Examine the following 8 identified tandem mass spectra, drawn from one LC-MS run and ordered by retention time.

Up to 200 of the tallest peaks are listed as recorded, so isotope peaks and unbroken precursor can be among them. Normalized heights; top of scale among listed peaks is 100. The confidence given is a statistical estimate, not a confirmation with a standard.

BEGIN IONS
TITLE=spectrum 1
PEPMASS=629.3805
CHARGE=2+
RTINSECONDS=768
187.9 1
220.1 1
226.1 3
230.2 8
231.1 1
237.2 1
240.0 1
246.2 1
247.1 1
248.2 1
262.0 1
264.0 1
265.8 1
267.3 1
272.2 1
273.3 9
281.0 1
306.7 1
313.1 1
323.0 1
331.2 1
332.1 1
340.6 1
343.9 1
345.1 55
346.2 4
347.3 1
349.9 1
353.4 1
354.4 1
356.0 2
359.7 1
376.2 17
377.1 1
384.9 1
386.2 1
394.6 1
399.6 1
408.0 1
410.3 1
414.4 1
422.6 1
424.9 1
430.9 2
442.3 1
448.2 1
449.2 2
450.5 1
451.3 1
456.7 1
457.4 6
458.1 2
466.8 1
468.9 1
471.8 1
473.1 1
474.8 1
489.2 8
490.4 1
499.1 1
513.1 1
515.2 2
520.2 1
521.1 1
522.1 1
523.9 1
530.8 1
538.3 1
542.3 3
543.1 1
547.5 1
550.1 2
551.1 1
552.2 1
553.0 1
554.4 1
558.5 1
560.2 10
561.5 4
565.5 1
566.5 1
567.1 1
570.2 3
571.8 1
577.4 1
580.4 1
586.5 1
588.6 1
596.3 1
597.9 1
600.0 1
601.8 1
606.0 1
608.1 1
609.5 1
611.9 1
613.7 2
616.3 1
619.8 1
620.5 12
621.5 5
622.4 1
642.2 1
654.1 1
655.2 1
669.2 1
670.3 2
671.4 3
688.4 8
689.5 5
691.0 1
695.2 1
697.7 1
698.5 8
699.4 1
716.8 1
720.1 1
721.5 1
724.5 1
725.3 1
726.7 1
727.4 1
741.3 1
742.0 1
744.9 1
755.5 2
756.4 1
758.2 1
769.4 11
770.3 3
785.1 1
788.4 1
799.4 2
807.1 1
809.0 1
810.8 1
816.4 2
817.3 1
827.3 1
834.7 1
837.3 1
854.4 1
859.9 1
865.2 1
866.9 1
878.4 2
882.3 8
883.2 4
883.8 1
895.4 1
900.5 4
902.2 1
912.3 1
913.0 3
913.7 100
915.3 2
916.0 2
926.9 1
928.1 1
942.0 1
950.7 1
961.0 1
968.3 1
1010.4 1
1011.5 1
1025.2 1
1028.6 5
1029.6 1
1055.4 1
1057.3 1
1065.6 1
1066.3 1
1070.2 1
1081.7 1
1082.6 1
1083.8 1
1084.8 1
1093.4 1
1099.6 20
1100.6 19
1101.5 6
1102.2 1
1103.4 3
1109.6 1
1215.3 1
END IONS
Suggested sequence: [+229.1629]-DPQQALK[+229.1629] [0.99]
Measured neutral mass: 1256.746 Da
Assigned peaks: 913.7 y(6); 345.1 b(1); 376.2 y(1); 620.5 precursor-H2O^2; 769.4 b(5); 560.2 y(3); 489.2 y(2); 698.5 b(4); 882.3 b(6); 688.4 y(4); 457.4 y(6)^2; 883.2 b(6) isotope; 570.2 b(3); 671.4 y(4)-NH3; 770.3 b(5) isotope; 799.4 y(5)-NH3; 490.4 y(2) isotope; 377.1 y(1) isotope; 699.4 b(4) isotope

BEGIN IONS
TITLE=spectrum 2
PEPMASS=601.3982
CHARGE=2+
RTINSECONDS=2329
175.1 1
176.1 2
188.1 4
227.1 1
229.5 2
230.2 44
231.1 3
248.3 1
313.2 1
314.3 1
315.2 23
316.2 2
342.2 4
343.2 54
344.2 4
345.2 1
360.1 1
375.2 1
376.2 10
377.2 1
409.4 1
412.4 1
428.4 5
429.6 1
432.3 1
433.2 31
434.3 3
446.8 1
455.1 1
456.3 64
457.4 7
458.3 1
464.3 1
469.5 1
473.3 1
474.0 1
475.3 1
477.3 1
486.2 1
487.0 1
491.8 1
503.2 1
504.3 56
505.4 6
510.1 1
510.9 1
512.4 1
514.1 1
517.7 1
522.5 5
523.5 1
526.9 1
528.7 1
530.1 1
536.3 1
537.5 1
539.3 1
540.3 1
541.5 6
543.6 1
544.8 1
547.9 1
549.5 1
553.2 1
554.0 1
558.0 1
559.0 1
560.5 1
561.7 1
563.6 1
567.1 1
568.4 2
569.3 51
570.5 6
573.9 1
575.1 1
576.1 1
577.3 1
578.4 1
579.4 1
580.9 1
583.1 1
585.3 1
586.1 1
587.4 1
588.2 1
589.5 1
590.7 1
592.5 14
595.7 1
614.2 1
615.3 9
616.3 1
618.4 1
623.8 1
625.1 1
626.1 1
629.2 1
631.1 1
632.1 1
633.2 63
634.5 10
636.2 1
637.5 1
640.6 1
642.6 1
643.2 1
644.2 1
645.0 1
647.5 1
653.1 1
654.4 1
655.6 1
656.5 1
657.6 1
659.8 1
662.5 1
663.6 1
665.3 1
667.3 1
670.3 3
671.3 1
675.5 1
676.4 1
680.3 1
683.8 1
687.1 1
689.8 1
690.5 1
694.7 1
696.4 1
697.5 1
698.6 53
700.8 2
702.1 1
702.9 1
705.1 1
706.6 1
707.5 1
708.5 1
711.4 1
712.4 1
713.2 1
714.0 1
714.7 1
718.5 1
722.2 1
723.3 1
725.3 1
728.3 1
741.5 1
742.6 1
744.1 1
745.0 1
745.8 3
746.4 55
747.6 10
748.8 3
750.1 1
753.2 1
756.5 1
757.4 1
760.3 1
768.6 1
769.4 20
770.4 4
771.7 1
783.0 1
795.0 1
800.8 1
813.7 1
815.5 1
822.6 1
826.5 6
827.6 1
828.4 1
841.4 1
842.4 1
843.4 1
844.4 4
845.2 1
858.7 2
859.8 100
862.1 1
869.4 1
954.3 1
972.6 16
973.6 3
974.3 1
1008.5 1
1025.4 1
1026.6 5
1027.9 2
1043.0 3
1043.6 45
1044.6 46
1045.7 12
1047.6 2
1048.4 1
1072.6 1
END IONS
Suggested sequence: [+229.1629]-ILIEAGK[+229.1629] [0.99]
Measured neutral mass: 1200.782 Da
Assigned peaks: 456.3 b(2); 633.2 y(4); 504.3 y(3); 746.4 y(5); 343.2 b(1); 698.6 b(4); 569.3 b(3); 433.2 y(2); 315.2 a(1); 769.4 b(5); 592.5 precursor-H2O^2; 376.2 y(1); 747.6 y(5) isotope; 615.3 y(4)-H2O; 457.4 b(2) isotope; 570.5 b(3) isotope; 505.4 y(3) isotope; 541.5 a(3); 826.5 b(6); 428.4 a(2); 770.4 b(5) isotope; 670.3 a(4); 434.3 y(2) isotope; 616.3 y(4)-H2O isotope; 377.2 y(1) isotope; 827.6 b(6) isotope

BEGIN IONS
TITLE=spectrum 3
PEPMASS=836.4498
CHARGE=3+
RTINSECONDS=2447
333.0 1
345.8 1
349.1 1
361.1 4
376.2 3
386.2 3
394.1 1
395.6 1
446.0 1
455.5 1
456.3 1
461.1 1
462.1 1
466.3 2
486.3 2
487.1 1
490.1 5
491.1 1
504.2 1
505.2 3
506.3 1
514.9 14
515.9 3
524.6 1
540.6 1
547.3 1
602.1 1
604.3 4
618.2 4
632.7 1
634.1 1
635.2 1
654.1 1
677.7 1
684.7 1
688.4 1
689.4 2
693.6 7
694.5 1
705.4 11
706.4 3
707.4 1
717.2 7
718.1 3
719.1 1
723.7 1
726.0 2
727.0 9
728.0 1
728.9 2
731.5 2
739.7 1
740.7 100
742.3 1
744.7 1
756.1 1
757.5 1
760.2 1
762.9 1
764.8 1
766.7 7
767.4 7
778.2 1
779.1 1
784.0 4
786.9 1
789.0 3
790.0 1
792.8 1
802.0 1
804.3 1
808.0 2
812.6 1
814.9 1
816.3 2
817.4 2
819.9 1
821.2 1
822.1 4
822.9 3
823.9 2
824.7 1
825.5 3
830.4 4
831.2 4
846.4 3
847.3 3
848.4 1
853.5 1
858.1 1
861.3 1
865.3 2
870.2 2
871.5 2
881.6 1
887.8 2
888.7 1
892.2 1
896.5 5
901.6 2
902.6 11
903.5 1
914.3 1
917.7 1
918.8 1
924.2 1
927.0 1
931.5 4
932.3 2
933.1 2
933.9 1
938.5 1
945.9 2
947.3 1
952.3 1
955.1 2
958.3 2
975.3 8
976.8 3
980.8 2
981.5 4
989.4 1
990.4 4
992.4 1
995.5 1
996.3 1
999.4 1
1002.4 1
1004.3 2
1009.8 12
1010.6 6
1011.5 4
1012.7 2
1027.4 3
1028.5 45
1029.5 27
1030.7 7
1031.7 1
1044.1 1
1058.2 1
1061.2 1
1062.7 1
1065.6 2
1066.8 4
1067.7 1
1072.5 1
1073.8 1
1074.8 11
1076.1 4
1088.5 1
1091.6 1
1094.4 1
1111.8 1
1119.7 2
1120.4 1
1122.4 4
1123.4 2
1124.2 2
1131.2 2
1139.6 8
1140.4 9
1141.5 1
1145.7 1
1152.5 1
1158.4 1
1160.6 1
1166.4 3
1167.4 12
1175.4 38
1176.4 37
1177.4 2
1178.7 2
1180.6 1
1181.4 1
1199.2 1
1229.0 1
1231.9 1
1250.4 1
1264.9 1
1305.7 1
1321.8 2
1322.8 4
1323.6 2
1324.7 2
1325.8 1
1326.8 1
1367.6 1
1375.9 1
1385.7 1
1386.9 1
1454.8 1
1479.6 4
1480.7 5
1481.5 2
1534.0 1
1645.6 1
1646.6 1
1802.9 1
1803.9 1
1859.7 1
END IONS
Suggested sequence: [+229.1629]-MEGGIEEFK[+229.1629]PPESNQK[+229.1629] [0.99]
Measured neutral mass: 2506.328 Da
Assigned peaks: 740.7 b(9)^2; 1028.5 y(7); 1029.5 y(7) isotope; 514.9 y(7)^2; 1009.8 y(14)^2; 705.4 y(4); 975.3 b(7); 693.6 y(8)^2; 717.2 b(5); 490.1 b(2); 931.5 y(6); 1479.6 b(9); 604.3 b(4); 1122.4 b(8); 361.1 b(1); 618.2 y(3); 718.1 b(5) isotope; 376.2 y(1); 846.4 b(6); 706.4 y(4) isotope; 789.0 b(10)^2; 466.3 y(6)^2; 1123.4 b(8) isotope; 491.1 b(2) isotope

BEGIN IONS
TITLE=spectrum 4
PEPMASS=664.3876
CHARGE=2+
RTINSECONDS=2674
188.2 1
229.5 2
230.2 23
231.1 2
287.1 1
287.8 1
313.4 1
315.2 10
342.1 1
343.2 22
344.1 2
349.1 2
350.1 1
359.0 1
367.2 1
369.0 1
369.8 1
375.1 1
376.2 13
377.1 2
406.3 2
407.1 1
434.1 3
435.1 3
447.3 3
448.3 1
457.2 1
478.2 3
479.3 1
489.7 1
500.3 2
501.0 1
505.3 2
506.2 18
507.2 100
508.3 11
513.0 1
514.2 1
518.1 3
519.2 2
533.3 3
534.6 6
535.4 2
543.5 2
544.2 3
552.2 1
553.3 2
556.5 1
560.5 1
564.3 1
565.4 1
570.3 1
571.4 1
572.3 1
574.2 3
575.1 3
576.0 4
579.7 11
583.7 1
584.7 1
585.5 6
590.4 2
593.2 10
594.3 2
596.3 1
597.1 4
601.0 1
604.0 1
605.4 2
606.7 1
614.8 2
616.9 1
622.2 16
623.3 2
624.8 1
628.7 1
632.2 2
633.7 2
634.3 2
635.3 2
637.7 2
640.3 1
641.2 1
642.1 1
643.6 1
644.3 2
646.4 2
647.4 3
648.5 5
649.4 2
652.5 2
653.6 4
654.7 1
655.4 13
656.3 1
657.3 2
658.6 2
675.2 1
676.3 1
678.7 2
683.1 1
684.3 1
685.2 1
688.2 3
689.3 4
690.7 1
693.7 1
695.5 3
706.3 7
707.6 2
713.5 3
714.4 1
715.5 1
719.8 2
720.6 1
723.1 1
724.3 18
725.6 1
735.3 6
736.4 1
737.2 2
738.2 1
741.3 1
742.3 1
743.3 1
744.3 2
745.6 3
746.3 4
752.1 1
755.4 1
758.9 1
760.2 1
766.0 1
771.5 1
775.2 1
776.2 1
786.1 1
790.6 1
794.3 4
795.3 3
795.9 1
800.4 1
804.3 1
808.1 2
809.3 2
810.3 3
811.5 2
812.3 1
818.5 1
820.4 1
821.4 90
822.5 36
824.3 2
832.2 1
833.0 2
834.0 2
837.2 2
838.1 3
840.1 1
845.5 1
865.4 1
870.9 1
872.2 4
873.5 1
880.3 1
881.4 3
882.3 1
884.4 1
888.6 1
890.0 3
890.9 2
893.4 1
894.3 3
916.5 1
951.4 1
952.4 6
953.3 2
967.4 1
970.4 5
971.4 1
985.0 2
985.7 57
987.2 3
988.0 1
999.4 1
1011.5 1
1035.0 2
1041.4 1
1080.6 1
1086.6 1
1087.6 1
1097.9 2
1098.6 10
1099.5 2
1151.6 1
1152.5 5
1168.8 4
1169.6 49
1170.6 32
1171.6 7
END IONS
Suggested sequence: [+229.1629]-IYSLDMK[+229.1629] [0.99]
Measured neutral mass: 1326.761 Da
Assigned peaks: 507.2 y(2); 821.4 b(5); 822.5 b(5) isotope; 343.2 b(1); 506.2 b(2); 622.2 y(3); 376.2 y(1); 655.4 precursor-H2O^2; 508.3 y(2) isotope; 315.2 a(1); 593.2 b(3); 706.3 b(4); 952.4 b(6); 735.3 y(4); 478.2 a(2); 377.1 y(1) isotope; 623.3 y(3) isotope; 953.3 b(6) isotope; 594.3 b(3) isotope; 736.4 y(4) isotope

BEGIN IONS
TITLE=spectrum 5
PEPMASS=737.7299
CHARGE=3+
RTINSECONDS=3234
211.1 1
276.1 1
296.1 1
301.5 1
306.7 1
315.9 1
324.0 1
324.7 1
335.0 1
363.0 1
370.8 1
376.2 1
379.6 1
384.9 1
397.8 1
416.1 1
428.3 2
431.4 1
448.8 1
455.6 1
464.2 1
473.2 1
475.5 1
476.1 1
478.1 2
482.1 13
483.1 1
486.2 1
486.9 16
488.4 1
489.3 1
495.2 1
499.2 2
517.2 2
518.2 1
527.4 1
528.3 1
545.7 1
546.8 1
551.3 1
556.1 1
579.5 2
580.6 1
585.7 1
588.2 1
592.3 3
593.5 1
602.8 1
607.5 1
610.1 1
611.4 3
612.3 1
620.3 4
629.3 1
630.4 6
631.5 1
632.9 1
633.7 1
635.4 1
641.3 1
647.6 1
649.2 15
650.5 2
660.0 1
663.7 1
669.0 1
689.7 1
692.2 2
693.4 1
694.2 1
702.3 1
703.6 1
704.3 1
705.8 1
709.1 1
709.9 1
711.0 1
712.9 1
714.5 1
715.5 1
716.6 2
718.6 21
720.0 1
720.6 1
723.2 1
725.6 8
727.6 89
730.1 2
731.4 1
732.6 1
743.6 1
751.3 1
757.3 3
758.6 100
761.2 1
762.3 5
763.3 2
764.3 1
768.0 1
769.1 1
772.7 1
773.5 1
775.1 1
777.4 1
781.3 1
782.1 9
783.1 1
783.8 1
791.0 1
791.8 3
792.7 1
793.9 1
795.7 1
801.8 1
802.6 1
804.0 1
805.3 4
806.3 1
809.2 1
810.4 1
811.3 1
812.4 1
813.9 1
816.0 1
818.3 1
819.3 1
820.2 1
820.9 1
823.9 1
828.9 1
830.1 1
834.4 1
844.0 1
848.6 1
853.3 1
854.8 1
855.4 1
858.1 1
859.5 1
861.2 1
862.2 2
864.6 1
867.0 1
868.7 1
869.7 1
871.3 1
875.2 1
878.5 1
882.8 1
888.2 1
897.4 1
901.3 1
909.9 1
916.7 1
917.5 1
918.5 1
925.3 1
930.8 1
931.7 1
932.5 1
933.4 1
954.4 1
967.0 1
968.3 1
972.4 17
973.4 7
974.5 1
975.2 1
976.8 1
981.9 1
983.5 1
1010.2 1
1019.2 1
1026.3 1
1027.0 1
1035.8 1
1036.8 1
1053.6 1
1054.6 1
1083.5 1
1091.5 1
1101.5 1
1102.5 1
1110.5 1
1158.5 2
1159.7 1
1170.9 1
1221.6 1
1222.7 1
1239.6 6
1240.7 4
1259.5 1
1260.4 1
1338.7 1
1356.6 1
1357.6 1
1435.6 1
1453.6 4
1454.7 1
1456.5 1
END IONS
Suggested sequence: [+229.1629]-SVTIQPPTGEPLLGNDSTR [0.99]
Measured neutral mass: 2210.168 Da
Assigned peaks: 758.6 b(5); 727.6 y(14)^2; 718.6 y(14)-H2O^2; 972.4 y(9); 486.9 y(9)^2; 649.2 y(6); 782.1 b(13)^2; 725.6 b(12)^2; 973.4 y(9) isotope; 1239.6 b(10); 762.3 y(7); 1240.7 b(10) isotope; 620.3 b(10)^2; 1453.6 y(14); 611.4 b(10)-H2O^2; 592.3 y(5); 791.8 y(15)^2; 478.1 y(4); 428.3 b(6)^2; 517.2 b(3); 763.3 y(7) isotope; 1454.7 y(14) isotope; 518.2 b(3) isotope; 593.5 y(5) isotope

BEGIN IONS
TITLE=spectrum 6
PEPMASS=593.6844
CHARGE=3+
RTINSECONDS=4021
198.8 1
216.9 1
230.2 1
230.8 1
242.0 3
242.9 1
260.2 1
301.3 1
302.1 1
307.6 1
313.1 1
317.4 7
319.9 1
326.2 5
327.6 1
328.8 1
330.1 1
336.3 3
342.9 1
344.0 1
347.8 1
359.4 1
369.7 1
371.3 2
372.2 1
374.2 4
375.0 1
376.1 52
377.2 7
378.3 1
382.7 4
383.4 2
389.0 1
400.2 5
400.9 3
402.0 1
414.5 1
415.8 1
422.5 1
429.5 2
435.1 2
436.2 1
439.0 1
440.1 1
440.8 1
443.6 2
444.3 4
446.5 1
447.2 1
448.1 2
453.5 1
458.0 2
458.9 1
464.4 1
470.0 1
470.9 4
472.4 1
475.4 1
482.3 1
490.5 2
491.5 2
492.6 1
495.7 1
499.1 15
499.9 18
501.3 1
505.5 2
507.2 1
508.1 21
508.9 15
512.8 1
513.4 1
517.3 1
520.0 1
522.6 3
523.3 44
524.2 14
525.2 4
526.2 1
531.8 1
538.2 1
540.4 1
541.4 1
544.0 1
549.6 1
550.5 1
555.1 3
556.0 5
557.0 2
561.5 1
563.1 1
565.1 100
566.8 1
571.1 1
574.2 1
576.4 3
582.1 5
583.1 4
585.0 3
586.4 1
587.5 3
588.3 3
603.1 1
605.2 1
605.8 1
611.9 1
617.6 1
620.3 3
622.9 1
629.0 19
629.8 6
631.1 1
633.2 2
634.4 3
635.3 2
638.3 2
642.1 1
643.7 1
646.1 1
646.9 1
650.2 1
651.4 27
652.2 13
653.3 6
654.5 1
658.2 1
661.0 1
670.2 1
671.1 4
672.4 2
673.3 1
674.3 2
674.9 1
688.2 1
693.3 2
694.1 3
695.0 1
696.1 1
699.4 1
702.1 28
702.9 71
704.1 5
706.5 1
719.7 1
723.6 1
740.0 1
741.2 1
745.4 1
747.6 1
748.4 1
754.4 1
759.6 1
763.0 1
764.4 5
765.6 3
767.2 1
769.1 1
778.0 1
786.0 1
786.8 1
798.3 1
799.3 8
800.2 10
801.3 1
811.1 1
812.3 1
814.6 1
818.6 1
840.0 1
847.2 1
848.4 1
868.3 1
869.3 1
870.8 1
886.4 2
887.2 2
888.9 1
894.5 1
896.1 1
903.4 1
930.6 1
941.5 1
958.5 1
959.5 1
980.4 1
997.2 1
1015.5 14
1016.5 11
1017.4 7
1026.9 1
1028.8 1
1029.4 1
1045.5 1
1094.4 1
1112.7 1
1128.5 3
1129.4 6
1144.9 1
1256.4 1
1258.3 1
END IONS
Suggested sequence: [+229.1629]-LQSLQSELQFK[+229.1629] [0.99]
Measured neutral mass: 1778.031 Da
Assigned peaks: 565.1 b(8)^2; 376.1 y(1); 523.3 y(2); 702.1 b(10)^2; 651.4 y(3); 508.1 b(7)^2; 629.0 b(9)^2; 499.1 b(7)-H2O^2; 1015.5 b(7); 524.2 y(2) isotope; 652.2 y(3) isotope; 1016.5 b(7) isotope; 377.2 y(1) isotope; 764.4 y(4); 326.2 y(3)^2; 400.2 b(5)^2; 382.7 y(4)^2; 1128.5 b(8); 634.4 y(3)-NH3; 886.4 b(6)

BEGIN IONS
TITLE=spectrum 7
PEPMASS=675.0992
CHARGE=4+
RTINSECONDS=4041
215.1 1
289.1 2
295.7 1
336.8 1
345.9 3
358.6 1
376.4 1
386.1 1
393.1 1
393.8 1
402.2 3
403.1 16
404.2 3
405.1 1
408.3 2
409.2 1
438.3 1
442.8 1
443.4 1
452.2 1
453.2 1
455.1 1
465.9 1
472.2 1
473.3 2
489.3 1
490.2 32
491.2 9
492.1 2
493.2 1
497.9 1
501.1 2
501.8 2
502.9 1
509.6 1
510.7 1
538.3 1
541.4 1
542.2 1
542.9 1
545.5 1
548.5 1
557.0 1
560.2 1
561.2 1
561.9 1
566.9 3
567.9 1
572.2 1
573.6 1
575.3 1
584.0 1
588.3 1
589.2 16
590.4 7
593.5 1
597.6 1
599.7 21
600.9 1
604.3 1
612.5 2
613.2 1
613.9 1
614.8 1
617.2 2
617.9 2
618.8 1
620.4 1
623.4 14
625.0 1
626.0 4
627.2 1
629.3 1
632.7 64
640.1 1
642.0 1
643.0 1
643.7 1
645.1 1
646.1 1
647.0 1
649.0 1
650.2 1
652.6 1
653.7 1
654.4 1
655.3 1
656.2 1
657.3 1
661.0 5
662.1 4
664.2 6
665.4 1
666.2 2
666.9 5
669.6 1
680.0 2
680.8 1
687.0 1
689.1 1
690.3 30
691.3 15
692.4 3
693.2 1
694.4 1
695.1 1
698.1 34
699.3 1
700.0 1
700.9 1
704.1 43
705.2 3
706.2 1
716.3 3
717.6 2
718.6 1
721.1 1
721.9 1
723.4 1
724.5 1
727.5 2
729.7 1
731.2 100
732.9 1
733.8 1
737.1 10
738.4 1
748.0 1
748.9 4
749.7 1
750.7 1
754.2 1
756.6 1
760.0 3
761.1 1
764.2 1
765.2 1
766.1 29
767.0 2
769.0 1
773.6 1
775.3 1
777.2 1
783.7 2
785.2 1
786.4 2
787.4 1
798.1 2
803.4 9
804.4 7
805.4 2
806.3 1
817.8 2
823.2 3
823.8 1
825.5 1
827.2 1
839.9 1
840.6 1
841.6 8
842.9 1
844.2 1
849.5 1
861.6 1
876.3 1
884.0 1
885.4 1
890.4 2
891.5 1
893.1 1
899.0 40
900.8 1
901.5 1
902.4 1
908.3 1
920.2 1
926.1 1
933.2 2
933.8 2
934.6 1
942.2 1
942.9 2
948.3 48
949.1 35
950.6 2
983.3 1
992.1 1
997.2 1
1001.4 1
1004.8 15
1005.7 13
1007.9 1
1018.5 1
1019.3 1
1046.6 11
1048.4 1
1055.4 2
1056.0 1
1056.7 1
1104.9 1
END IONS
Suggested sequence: [+229.1629]-GTAEGAVDAMLLHGQDVITVSNGGR [0.99]
Measured neutral mass: 2696.368 Da
Assigned peaks: 948.3 b(17)^2; 704.1 y(21)^3; 490.2 y(5); 690.3 y(7); 589.2 y(6); 403.1 y(4); 691.3 y(7) isotope; 1004.8 b(18)^2; 623.4 b(11)^2; 803.4 y(8); 491.2 y(5) isotope; 590.4 y(6) isotope; 716.3 b(6); 404.2 y(4) isotope; 402.2 y(8)^2; 289.1 y(3)

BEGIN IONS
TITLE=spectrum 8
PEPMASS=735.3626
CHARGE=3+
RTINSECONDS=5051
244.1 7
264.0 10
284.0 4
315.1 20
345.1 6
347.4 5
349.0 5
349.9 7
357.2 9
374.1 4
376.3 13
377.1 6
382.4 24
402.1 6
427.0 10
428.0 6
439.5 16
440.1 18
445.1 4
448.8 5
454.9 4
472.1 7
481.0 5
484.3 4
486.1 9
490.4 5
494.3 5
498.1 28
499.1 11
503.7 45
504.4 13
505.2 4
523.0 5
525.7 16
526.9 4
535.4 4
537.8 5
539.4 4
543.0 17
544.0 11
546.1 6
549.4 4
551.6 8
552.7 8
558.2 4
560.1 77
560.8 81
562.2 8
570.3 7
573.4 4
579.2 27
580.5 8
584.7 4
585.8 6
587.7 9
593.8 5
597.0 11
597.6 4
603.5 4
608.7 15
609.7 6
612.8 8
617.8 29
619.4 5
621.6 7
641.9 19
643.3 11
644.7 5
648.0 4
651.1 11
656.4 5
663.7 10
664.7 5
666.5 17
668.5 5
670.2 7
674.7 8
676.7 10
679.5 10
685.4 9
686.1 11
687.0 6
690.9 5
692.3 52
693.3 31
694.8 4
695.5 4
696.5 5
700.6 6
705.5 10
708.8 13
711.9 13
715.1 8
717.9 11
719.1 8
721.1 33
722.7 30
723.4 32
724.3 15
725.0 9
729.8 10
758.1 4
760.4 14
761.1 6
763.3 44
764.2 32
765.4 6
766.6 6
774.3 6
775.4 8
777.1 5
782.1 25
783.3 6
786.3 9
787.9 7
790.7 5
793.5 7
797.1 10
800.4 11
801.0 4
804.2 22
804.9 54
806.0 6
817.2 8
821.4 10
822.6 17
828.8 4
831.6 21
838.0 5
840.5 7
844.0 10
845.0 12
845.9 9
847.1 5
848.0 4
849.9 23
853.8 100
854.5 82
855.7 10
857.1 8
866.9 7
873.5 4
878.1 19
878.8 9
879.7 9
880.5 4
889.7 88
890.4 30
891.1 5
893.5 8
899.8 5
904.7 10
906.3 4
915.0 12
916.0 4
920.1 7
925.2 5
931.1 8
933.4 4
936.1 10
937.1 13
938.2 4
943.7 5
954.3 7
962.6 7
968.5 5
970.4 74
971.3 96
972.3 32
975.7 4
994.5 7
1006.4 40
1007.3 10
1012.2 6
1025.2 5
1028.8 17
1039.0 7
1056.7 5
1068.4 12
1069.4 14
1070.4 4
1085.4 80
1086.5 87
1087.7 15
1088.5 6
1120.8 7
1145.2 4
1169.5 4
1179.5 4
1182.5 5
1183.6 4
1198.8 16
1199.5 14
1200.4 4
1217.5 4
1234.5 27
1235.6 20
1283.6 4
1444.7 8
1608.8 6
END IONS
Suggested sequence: [+229.1629]-DSFLADQLDPIYVAYNM [0.99]
Measured neutral mass: 2203.066 Da
Assigned peaks: 853.8 b(13)^2; 971.3 b(15)^2; 889.7 b(14)^2; 1085.4 y(9); 560.1 b(8)^2; 970.4 y(8); 804.9 b(12)^2; 692.3 b(4); 503.7 b(7)^2; 763.3 b(5); 1006.4 b(7); 722.7 b(11)^2; 617.8 b(9)^2; 498.1 y(4); 579.2 b(3); 1234.5 b(9); 1235.6 b(9) isotope; 666.5 b(10)^2; 608.7 b(9)-H2O^2; 760.4 y(6); 845.0 b(13)-H2O^2; 499.1 y(4) isotope; 427.0 y(3); 1007.3 b(7) isotope; 264.0 y(2); 1444.7 b(11); 345.1 b(1)

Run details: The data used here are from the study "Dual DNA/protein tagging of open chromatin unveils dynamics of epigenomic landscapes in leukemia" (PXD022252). The sample was sourced from Homo sapiens. Conditions of this sample: material: nuclear lysate; extract: streptavidin enrichment of biotin-tagged chromatin proteins. The proteins had been digested by trypsin. Fragment spectra were generated by CID and measured on LTQ Orbitrap. Fragment m/z values are accurate only to about 0.5.